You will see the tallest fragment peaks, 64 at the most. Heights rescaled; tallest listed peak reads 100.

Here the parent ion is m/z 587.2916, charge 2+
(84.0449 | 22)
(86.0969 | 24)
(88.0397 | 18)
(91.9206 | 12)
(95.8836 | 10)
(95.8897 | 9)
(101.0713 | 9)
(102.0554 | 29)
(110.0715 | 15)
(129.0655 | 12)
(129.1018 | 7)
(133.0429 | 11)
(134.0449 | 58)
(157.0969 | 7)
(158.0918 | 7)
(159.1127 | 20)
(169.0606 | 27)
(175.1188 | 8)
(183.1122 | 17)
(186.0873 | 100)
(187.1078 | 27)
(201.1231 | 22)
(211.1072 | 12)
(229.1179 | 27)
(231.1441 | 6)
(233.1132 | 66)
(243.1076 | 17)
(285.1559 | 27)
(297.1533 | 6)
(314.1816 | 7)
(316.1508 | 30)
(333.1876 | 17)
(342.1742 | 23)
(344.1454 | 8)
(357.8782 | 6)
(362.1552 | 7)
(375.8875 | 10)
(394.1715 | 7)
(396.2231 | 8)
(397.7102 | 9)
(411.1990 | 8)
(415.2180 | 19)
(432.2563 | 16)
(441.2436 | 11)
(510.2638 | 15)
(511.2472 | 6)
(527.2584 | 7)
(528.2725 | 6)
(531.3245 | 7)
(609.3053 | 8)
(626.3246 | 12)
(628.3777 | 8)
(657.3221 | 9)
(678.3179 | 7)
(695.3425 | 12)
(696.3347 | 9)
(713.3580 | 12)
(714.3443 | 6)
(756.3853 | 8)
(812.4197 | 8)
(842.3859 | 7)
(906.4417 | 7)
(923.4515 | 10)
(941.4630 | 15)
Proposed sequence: GQVGGQVSVEVD
Posterior probability: 99%
Intensity explained: 69% | Cleavages seen: 9 of 11 | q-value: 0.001 | Peptide ends: one end was not made by the enzyme | Order taken from the database: G1-Q2, G5-Q6
Peaks accounted for: 84.04 [E-H2O immonium], 88.04 [D immonium], 101.07 [Q immonium], 102.06 [E immonium], 129.10 [internal VG-CO], 134.04 [y1], 157.10 [internal VG], 158.09 [a2], 159.11 [internal VS-CO], 169.06 [b2-NH3], 186.09 [b2], 187.11 [internal VS], 201.12 [internal VE-CO], 211.11 [internal VE-H2O], 229.12 [internal VE], 233.11 [y2], 243.11 [internal GGQ], 285.16 [b3], 314.18 [a4], 316.15 [internal SVE], 342.17 [b4], 344.15 [y3-H2O], 362.16 [y3], 415.22 [internal VSVE], 527.26 [b6], 609.31 [b7-NH3], 626.32 [b7], 695.34 [b8-H2O], 696.33 [b8-NH3], 713.36 [b8], 812.42 [b9], 923.45 [b10-H2O], 941.46 [b10]

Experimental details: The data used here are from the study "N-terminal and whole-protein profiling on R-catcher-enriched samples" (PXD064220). Sample from Homo sapiens. Experimental condition: material: cell line lysate, R-catcher-enriched proteins; treatment: R-catcher pull-down (N-terminal arginylation binder); extract: whole-protein tryptic digest, high-pH RPLC fractionated; fraction: high-pH fraction 09. Proteolysis: trypsin. Fragment spectra were generated by HCD and measured on Q Exactive.